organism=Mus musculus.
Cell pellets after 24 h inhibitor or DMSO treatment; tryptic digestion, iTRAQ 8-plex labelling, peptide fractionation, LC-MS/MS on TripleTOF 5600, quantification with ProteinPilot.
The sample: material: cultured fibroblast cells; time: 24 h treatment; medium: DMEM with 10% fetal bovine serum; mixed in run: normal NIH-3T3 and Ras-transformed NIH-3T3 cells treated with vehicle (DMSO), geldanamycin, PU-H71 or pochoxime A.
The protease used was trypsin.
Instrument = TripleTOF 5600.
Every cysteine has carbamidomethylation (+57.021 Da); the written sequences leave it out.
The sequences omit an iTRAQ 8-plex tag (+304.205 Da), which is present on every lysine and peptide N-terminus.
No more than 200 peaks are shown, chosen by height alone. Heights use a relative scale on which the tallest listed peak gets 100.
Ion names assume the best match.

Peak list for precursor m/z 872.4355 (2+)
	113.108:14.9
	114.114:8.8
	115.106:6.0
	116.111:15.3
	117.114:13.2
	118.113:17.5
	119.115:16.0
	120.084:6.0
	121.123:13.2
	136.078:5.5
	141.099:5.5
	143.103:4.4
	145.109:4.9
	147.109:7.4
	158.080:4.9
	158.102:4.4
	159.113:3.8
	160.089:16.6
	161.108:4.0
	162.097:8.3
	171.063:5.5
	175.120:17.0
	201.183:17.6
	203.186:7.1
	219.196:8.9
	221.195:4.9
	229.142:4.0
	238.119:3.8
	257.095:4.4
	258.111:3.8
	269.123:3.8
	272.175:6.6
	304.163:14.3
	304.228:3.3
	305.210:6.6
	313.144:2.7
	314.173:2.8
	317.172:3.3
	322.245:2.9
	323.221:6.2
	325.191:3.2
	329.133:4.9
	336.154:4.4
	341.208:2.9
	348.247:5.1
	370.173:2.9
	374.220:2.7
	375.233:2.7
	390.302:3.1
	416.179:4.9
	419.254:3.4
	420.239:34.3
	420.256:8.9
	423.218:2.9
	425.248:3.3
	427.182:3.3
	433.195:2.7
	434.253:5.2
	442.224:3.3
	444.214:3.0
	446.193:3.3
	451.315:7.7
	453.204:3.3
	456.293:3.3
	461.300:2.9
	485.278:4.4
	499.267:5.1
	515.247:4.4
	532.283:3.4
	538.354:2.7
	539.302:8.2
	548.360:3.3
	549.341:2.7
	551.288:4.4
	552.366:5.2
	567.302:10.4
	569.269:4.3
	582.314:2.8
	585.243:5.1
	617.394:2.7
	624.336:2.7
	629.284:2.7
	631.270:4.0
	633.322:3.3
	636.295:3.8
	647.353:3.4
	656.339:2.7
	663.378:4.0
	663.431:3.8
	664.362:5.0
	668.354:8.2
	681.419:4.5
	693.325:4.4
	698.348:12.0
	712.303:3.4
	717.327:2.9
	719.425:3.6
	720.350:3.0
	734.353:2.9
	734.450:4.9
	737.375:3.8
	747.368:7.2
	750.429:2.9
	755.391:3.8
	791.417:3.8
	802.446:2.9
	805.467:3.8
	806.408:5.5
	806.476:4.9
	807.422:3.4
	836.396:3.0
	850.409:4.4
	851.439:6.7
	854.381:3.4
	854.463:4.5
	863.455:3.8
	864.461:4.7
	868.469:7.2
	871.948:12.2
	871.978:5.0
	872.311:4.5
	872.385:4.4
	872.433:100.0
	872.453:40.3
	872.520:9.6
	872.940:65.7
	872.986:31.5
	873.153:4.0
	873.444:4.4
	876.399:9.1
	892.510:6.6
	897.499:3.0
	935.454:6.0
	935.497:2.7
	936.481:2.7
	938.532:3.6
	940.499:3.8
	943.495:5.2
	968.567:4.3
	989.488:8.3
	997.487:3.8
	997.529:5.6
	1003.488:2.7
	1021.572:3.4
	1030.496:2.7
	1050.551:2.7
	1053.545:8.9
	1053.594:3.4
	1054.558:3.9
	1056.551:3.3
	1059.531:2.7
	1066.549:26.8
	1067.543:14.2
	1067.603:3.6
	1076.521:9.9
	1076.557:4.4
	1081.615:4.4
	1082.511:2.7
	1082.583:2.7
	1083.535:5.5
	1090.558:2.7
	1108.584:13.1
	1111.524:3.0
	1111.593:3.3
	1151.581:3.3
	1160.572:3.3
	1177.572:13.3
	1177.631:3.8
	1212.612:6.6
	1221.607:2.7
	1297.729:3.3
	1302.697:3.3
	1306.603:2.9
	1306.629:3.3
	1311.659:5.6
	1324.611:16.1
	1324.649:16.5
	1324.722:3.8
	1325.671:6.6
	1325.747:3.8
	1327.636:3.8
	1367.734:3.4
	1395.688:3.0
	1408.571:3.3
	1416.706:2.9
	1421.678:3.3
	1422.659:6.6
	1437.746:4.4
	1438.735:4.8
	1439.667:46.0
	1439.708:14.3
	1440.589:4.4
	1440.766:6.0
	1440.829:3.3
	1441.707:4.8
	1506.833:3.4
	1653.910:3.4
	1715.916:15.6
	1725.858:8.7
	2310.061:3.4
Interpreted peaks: y1 +R at 175.120; y2 +E at 304.163; y4 +VE at 532.283; y5 +T at 633.322; y6 +N at 747.368; y7 +E at 876.399; y8 +L at 989.488; y9 +S at 1076.521; y10 +T at 1177.572; y11 +F at 1324.649; b1 +D at 420.239; b2 +F at 567.302; b3 +T at 668.354; b4 +S at 755.391; b5 +L at 868.469; b6 +E at 997.529; b8 +NT at 1212.612; b9 +V at 1311.659; y3-NH3 at 416.179; y4-NH3 at 515.247; y11-H2O at 1306.629; b4-H2O at 737.375; a2 at 539.302; precursor^2+ at 872.433; FTS internal at 336.154; reporter ion at 113.108; reporter ion at 114.114; reporter ion at 115.106; reporter ion at 116.111; reporter ion at 117.114; reporter ion at 118.113; reporter ion at 119.115; precursor^2+ isotope at 872.940; precursor^2+ 2nd isotope at 873.444
Top hit: DFTSLENTVEER 0.99
Modifications: only the fixed ones
Molecular formula: C67[13C]7H118N19[15N]O28
Theoretical neutral mass: 1742.8630 Da
Precursor mass error: -3.7 ppm
Explained intensity: 34%
Cleavages seen: 11 of 11
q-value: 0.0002
Protein: Cytoskeleton-associated protein 4 (Ckap4, Q8BMK4)